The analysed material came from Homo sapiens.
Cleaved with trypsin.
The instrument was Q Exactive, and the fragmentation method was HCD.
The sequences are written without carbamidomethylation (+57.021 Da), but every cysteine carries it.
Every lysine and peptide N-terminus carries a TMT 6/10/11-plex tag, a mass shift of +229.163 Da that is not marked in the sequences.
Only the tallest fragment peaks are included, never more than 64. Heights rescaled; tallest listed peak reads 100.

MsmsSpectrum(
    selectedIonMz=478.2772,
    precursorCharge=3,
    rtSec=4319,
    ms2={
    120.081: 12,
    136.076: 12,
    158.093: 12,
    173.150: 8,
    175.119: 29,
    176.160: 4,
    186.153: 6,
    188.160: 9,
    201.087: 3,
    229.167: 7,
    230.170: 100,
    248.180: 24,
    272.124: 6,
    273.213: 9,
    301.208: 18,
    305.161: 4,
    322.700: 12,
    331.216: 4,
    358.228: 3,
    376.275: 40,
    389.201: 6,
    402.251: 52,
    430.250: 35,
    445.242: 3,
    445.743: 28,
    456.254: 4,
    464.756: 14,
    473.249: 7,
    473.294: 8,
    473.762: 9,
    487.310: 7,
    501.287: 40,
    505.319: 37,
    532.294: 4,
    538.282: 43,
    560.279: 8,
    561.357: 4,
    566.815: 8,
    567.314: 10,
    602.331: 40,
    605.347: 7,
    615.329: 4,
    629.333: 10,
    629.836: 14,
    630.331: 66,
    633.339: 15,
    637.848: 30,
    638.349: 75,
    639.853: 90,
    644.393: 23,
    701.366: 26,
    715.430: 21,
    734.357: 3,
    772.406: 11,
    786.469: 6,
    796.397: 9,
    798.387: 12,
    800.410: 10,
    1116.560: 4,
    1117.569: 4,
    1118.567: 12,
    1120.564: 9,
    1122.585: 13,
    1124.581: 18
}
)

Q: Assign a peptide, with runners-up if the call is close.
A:
#1 AEAEAAREK	0.99

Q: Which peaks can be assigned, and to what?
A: 230.170 -> tag ion, 272.124 -> AEA internal, 273.213 -> a1, 301.208 -> b1, 322.700 -> y3-NH3²⁺, 331.216 -> y3²⁺, 376.275 -> y1, 402.251 -> y5²⁺, 430.250 -> b2, 464.756 -> b7²⁺, 473.294 -> a3, 487.310 -> y2-H2O, 501.287 -> b3, 505.319 -> y2, 566.815 -> y8²⁺, 567.314 -> y8²⁺ iso1, 602.331 -> a4, 630.331 -> b4, 644.393 -> y3-NH3, 701.366 -> b5, 715.430 -> y4-NH3, 772.406 -> b6, 786.469 -> y5-NH3

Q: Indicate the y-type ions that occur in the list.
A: y1, y2, y3, y5 and y8.

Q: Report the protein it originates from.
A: Plectin (PLEC, Q15149), residues 1660 to 1668.

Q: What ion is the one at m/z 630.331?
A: The peak at m/z 630.331 belongs to b4, i.e. the first 4 residues (AEAE), charge 1+.

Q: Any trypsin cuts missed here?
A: n = 1; after R7.